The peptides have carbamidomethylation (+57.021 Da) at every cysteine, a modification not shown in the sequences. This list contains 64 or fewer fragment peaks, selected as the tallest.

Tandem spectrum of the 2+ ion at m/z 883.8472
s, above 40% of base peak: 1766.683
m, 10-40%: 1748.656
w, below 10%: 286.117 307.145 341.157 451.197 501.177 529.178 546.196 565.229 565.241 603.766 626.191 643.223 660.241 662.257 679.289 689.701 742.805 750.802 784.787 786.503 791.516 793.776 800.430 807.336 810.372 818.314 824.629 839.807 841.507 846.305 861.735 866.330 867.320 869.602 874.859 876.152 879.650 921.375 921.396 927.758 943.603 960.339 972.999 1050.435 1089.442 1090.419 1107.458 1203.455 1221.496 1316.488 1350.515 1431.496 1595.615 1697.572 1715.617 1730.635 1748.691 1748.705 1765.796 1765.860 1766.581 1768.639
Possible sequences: {"NGNMENGENQNNGSCK": "confident, 99%"}
Modified residues: only the fixed ones
Calculated monoisotopic mass: 1765.6744 Da
Precursor mass error: +3.1 ppm
Intensity explained: 54%
Bond coverage: 12 of 15
Protein match: Type III effector (D1632_13980, A0A3M7L9J4)
Protein positions: 35-50
Residues whose order the peaks leave open: N1-G2, G13-S14, C15-K16
Fragment assignments: p 1766.683; y11 1221.496; b5-NH3 529.178; y8 921.375; y10 1107.458; y6 679.289; b5 546.196; y4 451.197; b6-NH3 643.223; y12 1350.515; y14 1595.615; y9 1050.435; b3 286.117; b9 960.339; y5 565.241; b12 1316.488; y10-H2O 1089.442; y7 807.336; y15-NH3++ 818.314; y10-NH3 1090.419; y2 307.145; b6 660.241; b8 846.305; y6-NH3 662.257

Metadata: Derived from Chryseobacterium nematophagum. Sample details: material: culture supernatant (secreted proteins); genotype: wild type; time: overnight culture; extract: TCA precipitation. Proteolytic enzyme: trypsin. MS used: timsTOF HT.